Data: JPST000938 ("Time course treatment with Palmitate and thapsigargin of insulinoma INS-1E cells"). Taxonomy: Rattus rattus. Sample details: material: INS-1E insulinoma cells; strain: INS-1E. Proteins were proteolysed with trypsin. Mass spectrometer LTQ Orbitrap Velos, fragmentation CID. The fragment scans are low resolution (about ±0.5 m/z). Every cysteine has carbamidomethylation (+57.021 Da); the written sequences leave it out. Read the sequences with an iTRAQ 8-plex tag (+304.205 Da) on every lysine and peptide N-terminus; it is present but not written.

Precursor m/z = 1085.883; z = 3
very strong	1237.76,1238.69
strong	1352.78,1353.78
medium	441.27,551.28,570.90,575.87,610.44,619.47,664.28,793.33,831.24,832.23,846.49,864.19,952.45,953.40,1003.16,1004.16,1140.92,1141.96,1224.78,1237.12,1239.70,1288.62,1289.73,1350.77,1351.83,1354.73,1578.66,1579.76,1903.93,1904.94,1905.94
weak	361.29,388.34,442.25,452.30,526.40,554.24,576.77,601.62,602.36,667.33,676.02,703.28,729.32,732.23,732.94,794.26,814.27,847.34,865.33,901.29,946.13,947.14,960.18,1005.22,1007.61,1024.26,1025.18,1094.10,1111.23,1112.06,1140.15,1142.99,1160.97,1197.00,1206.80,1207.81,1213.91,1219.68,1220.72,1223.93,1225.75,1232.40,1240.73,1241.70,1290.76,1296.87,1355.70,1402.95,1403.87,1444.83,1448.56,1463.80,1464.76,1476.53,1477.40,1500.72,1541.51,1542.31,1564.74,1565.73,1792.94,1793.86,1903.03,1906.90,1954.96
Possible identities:
#1 M(ox)VIEACSLQPDIDILPHGDQTQIGER [99%]
Modifications: oxidation on M1
Chemical formula: C131[13C]7H227N38[15N]O47S2
Theoretical neutral mass: 3254.6218 Da
Bonds covered: 16 of 25
From protein: ATP-binding cassette sub-family C member 8 (Abcc8, Q09429)
Measured neutral mass: 3254.627 Da
Residues the ladder does not order: A5-L8, P10-D11, I12-D13, H17-D19, Q22-I23, G24-E25
Labelled peaks: y3 at 361.29 | b1 at 452.30 | b2 at 551.28 | y10++ at 570.90 | y5 at 602.36 | y11++ at 619.47 | b3 at 664.28 | y6 at 703.28 | b4 at 793.33 | b4 iso1 at 794.26 | y7 at 831.24 | y7 iso1 at 832.23 | y17++ at 952.45 | y11-H2O at 1219.68 | b8 at 1224.78 | b8 iso1 at 1225.75 | y22++ at 1232.40 | y11 at 1237.76 | y11 iso1 at 1238.69 | y23++ at 1296.87 | y12 at 1350.77 | b9 at 1352.78 | b9 iso1 at 1353.78 | y25++ at 1402.95 | y13 at 1463.80 | b25++ at 1541.51 | b11 at 1564.74 | b11 iso1 at 1565.73 | b13 at 1792.94 | b13 iso1 at 1793.86 | y17 at 1903.93 | y17 iso1 at 1904.94